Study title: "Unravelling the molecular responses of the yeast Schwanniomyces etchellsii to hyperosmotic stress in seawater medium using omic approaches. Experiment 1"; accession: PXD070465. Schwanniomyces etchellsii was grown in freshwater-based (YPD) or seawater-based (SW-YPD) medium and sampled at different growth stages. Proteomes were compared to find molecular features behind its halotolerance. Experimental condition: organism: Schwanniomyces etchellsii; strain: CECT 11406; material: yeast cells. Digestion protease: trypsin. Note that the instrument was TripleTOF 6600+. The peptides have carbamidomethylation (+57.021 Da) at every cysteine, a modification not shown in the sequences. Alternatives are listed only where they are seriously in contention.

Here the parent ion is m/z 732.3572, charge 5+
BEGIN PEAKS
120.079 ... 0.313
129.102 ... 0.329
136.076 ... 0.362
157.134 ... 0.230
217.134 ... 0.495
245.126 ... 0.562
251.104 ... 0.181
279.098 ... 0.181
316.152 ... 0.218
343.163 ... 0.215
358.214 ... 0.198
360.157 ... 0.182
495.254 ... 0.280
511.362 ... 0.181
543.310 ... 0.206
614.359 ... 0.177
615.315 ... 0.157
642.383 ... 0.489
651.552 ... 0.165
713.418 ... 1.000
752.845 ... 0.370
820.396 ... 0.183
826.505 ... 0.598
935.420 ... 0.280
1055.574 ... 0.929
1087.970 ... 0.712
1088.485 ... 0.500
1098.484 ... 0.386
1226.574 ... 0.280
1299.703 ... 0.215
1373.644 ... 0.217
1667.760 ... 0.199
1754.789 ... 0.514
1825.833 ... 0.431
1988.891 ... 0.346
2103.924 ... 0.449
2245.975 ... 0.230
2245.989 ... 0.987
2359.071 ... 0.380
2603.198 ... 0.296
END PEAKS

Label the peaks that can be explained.
120.079 Imm-F, 129.102 y1-H2O, 136.076 Imm-Y, 245.126 y6+++, 251.104 SY internal, 279.098 DY internal, 316.152 b3, 343.163 IND internal, 358.214 PFI internal, 360.157 DPF internal, 495.254 y4, 543.310 b5, 615.315 PFIAAD internal, 642.383 b6, 713.418 b7, 752.845 y12++, 820.396 y7, 826.505 b8, 935.420 y8, 1055.574 b10, 1087.970 y18++, 1098.484 y9, 1226.574 y10, 1299.703 b12, 1373.644 y11, 1667.760 y13, 1754.789 y14, 1825.833 y15, 1988.891 y16, 2103.924 y17, 2245.989 y19, 2359.071 y20, 2603.198 y22

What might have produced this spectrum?
SDIKVVAINDPFIAADYASYMFKYDSTHGQYK (prob. 99%)

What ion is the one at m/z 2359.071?
m/z 2359.071: y20, the last 20 residues (IAADYASYMFKYDSTHGQYK), charge 1+.